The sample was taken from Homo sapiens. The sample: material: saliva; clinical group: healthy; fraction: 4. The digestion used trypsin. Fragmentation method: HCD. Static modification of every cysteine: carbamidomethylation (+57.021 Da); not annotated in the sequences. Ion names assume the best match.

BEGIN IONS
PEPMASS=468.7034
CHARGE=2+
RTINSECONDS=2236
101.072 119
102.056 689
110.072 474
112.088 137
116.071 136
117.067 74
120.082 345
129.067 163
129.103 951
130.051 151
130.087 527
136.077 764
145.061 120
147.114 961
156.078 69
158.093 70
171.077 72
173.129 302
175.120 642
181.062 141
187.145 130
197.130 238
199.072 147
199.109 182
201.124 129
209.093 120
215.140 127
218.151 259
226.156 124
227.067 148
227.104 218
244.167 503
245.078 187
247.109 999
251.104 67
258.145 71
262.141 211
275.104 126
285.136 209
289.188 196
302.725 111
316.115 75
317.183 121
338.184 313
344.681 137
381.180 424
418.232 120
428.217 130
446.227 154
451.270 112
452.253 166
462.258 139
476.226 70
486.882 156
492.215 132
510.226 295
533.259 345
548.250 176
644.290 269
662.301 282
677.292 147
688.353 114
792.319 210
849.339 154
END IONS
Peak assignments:
a2 247.109
y1 147.114
y1-H2O 129.103
immonium Y 136.077
immonium E 102.056
y1-NH3 130.087
y5 533.259
y6 662.301
y6-H2O 644.290
y2 218.151
y3 289.188
y2-NH3 201.124
b2 275.104
y4 418.232
immonium Q 101.072
int DEA 316.115
Best match: (pyro)-QYEDEAAK
Confidence in the match: 0.99
Mods: cyclisation to pyroglutamate on the N-terminus
Theoretical neutral mass: 935.3872 Da
Intensity explained: 44%
From protein: Periplakin (PPL, O60437)
Location: 1136-1143
Species: Homo sapiens